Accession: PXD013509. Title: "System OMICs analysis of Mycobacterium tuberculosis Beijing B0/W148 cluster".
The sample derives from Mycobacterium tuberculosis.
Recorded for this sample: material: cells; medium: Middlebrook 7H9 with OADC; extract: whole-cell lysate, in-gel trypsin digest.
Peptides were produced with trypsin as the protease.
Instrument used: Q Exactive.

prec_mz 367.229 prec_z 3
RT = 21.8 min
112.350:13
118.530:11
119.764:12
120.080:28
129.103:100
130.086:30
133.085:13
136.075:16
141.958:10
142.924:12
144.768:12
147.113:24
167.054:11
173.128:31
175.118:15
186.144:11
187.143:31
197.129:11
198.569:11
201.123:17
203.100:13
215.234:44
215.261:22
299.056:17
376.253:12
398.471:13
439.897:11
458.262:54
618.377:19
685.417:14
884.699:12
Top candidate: VTTIKVPVDK
Assignment confidence: very likely, 90%
PTMs: none; Chemical formula: C50H90N12O15; Monoisotopic mass: 1098.6649 Da; Order not shown by the fragments: V1-T2, T3-I4, K5-V6, P7-D9
Marked peaks: 129.103 = y(1)-H2O; 458.262 = y(4); 173.128 = a(2); 130.086 = y(1)-NH3; 147.113 = y(1); 201.123 = b(2); 685.417 = y(6)